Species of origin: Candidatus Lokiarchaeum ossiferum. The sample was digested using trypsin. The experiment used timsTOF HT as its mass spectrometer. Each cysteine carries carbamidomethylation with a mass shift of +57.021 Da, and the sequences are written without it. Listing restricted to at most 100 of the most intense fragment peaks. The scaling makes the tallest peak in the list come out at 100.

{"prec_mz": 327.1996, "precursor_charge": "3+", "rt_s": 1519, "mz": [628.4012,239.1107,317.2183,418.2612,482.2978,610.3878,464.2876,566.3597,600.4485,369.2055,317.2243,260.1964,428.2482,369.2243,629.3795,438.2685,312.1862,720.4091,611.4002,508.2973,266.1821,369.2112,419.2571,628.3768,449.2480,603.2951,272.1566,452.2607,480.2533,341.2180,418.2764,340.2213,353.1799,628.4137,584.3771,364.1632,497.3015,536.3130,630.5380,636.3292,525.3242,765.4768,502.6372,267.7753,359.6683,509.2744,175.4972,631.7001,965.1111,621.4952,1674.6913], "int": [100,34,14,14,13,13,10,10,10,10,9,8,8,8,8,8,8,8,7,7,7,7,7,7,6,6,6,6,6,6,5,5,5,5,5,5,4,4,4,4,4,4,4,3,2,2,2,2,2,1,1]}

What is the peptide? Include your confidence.
ITHPLTGLK
Match probability: 0.99

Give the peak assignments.
260.20: y(2)
266.18: y(5)++
317.22: y(3)
369.21: int(PLTG)
418.26: y(4)
449.25: b(4)
482.30: int(PLTGL)
610.39: y(6)-H2O
628.40: y(6)
720.41: b(7)
765.48: y(7)